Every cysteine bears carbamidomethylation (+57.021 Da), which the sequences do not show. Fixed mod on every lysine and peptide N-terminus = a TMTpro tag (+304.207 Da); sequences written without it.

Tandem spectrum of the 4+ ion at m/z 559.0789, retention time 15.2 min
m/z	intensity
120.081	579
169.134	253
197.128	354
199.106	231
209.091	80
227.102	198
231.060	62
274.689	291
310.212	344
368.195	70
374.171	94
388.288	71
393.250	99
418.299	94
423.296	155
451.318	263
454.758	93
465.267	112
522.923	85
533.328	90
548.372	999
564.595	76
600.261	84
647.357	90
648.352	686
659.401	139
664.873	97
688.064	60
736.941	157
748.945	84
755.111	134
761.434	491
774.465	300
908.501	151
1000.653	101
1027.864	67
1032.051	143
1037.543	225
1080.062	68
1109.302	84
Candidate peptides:
1. LDDIFEPVLIPEPK: very strong, 99%
Modifications: only the fixed ones | Chemical formula: C93[13C]14H171N17[15N]4O29 | Calculated mass: 2232.2903 Da | Precursor mass error: -1.7 ppm | Intensity explained: 81% | Backbone bonds with an ion: 9 of 13 | Protein: Cytoskeleton-associated protein 5 (CKAP5, Q14008) | Location: 1510-1523 | Residues the ladder does not order: P7-I10, P11-E12
Labelled peaks:
120.081	579	Imm-F
169.134	253	int(PV-CO)
197.128	354	int(PV)
199.106	231	int(EP-CO)
209.091	80	int(EP-H2O)
227.102	198	int(EP)
231.060	62	int(DD)
274.689	291	y2²⁺
310.212	344	int(PVL)
368.195	70	?
374.171	94	int(FEP)
388.288	71	?
393.250	99	?
418.299	94	b1
423.296	155	int(PVLI)
451.318	263	y1
454.758	93	y13⁴⁺
465.267	112	?
522.923	85	?
533.328	90	b2
548.372	999	y2
564.595	76	?
600.261	84	?
647.357	90	?
648.352	686	b3
659.401	139	y3-H2O
664.873	97	?
688.064	60	?
736.941	157	y10²⁺
748.945	84	?
755.111	134	?
761.434	491	b4
774.465	300	y4
908.501	151	b5
1000.653	101	?
1027.864	67	?
1032.051	143	?
1037.543	225	b6
1080.062	68	?
1109.302	84	?

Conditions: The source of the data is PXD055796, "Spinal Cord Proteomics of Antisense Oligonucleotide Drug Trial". organism=Homo sapiens. The sample: run type: fraction series; material: spinal cord tissue; extract: high-pH reversed-phase peptide fraction; fraction: 87. Protease: trypsin. Setup: Orbitrap Astral, HCD.